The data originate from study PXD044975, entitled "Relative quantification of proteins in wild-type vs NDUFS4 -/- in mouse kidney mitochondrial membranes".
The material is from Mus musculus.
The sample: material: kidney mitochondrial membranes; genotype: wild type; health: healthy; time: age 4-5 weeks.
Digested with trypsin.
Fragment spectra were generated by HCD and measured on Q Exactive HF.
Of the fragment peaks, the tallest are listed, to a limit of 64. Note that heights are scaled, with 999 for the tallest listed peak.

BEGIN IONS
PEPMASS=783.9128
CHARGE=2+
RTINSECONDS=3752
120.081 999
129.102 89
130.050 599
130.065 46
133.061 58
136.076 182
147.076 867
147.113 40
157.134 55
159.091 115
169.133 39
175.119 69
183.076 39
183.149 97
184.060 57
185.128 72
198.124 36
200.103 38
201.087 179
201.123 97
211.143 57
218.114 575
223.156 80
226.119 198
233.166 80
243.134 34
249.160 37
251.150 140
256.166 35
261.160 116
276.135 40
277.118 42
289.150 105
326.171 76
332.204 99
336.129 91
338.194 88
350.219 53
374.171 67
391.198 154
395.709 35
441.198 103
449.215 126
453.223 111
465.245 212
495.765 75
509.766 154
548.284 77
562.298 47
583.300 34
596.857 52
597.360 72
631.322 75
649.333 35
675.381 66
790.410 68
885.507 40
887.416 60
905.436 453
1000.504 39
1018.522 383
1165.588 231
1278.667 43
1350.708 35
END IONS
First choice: HLVDPIDDIFLAAQ
Confidence: secure, 99%
Lower-ranked matches: none in contention
Modified residues: none | Chemical formula: C72H111N17O22 | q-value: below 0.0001 | Termini: one end was not made by the enzyme
Peak labels: imm. F (120.08) | y1-NH3 (130.05) | y1 (147.08) | internal LA-CO (157.13) | internal PI-CO (183.15) | internal LA (185.13) | y2-H2O (200.10) | y2-NH3 (201.09) | internal PI (211.14) | y2 (218.11) | a2 (223.16) | internal IF-CO (233.17) | b2 (251.15) | internal LAA (256.17) | internal IF (261.16) | y3 (289.15) | internal DPI (326.17) | b3-H2O (332.20) | b3 (350.22) | b7++ (395.71) | internal DPID (441.20) | b8++ (453.22) | b4 (465.25) | b9++ (509.77) | b5 (562.30) | b10++ (583.30) | b6 (675.38) | b7 (790.41) | b8-H2O (887.42) | b8 (905.44) | b9-H2O (1000.50) | b9 (1018.52) | b10 (1165.59) | b11 (1278.67)